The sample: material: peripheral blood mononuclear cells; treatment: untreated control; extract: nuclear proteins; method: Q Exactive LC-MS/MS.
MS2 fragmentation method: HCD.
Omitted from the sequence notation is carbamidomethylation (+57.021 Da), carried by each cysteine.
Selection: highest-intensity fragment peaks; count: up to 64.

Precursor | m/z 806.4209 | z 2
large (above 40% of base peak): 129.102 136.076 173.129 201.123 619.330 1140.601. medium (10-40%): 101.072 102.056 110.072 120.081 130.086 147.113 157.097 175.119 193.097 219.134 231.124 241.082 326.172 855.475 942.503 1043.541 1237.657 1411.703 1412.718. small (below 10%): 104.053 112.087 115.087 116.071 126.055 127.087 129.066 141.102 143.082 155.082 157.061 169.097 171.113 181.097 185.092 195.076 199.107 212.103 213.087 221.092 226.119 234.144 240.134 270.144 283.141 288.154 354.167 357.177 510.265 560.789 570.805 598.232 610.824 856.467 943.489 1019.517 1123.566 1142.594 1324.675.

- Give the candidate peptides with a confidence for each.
  1. TVSSPPTSPRPGSAATV, confident, 99%

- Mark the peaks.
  {"219.134": "y(2)", "855.475": "y(9)", "942.503": "y(10)", "1043.541": "y(11)", "1140.601": "y(12)", "570.805": "y(12)++", "1237.657": "y(13)", "619.330": "y(13)++", "1324.675": "y(14)", "1411.703": "y(15)", "201.123": "b(2)", "288.154": "b(3)", "1123.566": "y(12)-NH3", "610.824": "y(13)-NH3++", "270.144": "b(3)-H2O", "357.177": "b(4)-H2O", "173.129": "a(2)", "115.087": "int. AA-CO", "127.087": "int. PG-CO", "143.082": "int. AA", "155.082": "int. PG", "157.097": "int. SP-CO", "171.113": "int. PT-CO", "181.097": "int. PT-H2O", "185.092": "int. SP", "199.107": "int. PT", "112.087": "imm(R-NH3)", "1412.718": "y(15) isotope"}

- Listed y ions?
  y2, y9, y10, y11, y12, y13, y14 and y15.

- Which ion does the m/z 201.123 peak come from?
  The identity of the m/z 201.123 peak is b(2): the first 2 residues (TV), charge 1+.

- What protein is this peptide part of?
  Signal recognition particle subunit SRP72 (SRP72, O76094), residues 618 to 634.

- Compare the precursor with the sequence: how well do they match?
  Against the calculated m/z of 806.4205, the error is +0.5 ppm.